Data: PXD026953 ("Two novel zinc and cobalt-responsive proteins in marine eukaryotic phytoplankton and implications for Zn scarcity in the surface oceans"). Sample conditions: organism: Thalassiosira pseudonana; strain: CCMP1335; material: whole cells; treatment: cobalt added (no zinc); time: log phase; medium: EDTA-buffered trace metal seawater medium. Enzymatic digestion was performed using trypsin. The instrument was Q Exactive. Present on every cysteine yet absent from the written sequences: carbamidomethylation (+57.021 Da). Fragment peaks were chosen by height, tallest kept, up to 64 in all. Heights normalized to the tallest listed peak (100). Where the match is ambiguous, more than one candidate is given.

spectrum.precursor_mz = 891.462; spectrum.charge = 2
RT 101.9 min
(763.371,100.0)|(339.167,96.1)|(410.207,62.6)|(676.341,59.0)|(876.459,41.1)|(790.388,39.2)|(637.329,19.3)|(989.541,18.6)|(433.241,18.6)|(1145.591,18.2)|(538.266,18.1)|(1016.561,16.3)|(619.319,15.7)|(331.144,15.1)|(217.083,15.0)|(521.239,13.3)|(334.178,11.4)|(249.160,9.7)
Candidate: (pyro)-QLNAQVELLNGPNNFK, probability 0.99
Modifications: cyclisation to pyroglutamate on the N-terminus; Calculated mass: 1780.9108 Da; Share of listed intensity explained: 61%; Cleavages seen: 8 of 15; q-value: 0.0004; Protein match: Uncharacterized protein (THAPSDRAFT_24512, B8CAG8); Residues the ladder does not order: Q1-N3, P12-K16
Identified fragments:
| m/z | ion |
|---|---|
| 339.17 | b3 |
| 410.21 | b4 |
| 676.34 | y6 |
| 790.39 | y7 |
| 637.33 | b6 |
| 1145.59 | y10 |
| 538.27 | b5 |
| 1016.56 | y9 |
| 619.32 | y5 |
| 521.24 | b5-NH3 |